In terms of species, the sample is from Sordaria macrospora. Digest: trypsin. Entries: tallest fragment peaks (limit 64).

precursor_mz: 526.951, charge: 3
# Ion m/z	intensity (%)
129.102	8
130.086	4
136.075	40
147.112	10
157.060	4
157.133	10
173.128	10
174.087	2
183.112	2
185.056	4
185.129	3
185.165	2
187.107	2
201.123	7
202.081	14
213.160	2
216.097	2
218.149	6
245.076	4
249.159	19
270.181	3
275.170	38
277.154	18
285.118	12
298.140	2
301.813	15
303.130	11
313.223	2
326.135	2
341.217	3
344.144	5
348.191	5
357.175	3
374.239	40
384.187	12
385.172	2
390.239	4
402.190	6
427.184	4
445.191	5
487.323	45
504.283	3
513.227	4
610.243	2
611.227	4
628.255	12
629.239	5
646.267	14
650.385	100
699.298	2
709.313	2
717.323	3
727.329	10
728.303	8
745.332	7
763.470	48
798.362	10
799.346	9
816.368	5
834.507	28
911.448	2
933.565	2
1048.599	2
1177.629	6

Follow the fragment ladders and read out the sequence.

The precursor at m/z 526.951 with charge 3+ has a neutral mass of 1577.831 Da.

With water plus a proton (19.018) as the starting point, the y ladder from the C-terminus reads:
y1 147.112: +128.094 = K
y2 218.149: +71.037 = A
y3 275.170: +57.021 = G
y4 374.239: +99.069 = V
y5 487.323: +113.084 = L/I
y6 650.385: +163.062 = Y
y7 763.470: +113.085 = L/I
y8 834.507: +71.037 = A
y9 933.565: +99.058 = V
y10 1048.599: +115.034 = D
y11 1177.629: +129.030 = E
Going from the last y ion to the whole peptide (MH+): 401.21 = a gap, left open

b ions read from the N-terminal end; the starting point is a proton (1.007):
b2 202.081: +201.074 = a gap that could be N + S
b3 303.130: +101.049 = T
b? 646.267: +343.137 = a gap, left open
b? 745.332: +99.065 = V
b? 816.368: +71.036 = A

From b 303.130, y 1177.629 and the neutral mass: 99.09 = V

Partial sequence: [201.074 Da]TVEDVALYLVGAK. Read L as L or I.

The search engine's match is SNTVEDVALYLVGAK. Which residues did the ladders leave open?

The gap of 201.074 is SN, calculated 201.075.
Whole peptide: calculated 1577.830 Da, measured 1577.831.

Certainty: 0.99
Peak labels:
  650.385 y6
  763.470 y7
  487.323 y5
  136.075 imm Y
  374.239 y4
  275.170 y3
  834.507 y8
  249.159 int(LY-CO)
  277.154 int(LY)
  646.267 b6
  202.081 b2
  285.118 b3-H2O
  384.187 b4-H2O
  628.255 b6-H2O
  303.130 b3
  727.329 b7-H2O
  157.133 int(AL-CO)
  147.112 y1
  798.362 b8-H2O
  799.346 b8-NH3
  129.102 y1-H2O
  728.303 b7-NH3
  201.123 y2-NH3
  745.332 b7
  218.149 y2
  1177.629 y11
  348.191 int(ALY)
  445.191 int(TVED)
  816.368 b8
  344.144 int(VED)
  629.239 b6-NH3
  513.227 b5-H2O
  130.086 y1-NH3
  390.239 int(LYL)
  185.056 b2-NH3
  245.076 int(ED)
  185.129 int(AL)
  341.217 int(LVGA)
  270.181 int(LVG)
  1048.599 y10
  911.448 b9-H2O
  933.565 y9
  326.135 int(VED-H2O)
  185.165 int(LV-CO)
  174.087 a2
  385.172 b4-NH3
  216.097 int(NT)
  213.160 int(LV)